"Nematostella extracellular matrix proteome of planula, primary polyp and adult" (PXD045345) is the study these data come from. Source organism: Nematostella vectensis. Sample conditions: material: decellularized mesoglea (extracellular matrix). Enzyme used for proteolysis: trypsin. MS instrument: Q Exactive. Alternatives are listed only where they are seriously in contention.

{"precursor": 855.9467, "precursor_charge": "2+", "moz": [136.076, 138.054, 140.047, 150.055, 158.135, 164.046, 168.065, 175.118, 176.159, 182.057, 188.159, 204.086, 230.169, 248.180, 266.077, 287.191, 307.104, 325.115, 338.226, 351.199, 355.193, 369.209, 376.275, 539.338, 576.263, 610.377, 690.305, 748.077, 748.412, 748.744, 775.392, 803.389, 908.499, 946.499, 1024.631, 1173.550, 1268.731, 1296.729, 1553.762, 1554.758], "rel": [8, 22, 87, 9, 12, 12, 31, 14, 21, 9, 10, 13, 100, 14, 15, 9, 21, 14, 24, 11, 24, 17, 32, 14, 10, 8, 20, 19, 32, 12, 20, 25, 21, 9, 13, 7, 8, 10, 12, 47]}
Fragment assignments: {"y1 +K(tmt)": 376.28, "y2 +Y": 539.34, "y3 +A": 610.38, "y6 +PSN": 908.50, "b1 +(tmt)-G": 287.19, "b3 +C(cam)E": 576.26, "b5 +GG": 690.31, "b6 +L": 803.39, "a6": 775.39, "imm. Y": 136.08, "intact tag": 230.17}
Ranking:
1) (tmt)-GC(cam)EGGLPSNAYK(tmt) 99%
PTMs: a TMT 6/10/11-plex tag on the N-terminus, carbamidomethylation on C2 and a TMT 6/10/11-plex tag on K12
Error: -1.4 ppm
Share of listed intensity explained: 33%
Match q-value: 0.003
Protein: Peptidase C1A papain C-terminal domain-containing protein (NEMVEDRAFT_v1g204928, A7S0K3)
Organism: Nematostella vectensis
Precursor neutral mass: 1709.879 Da
Residues whose order the peaks leave open: C2-E3, P7-N9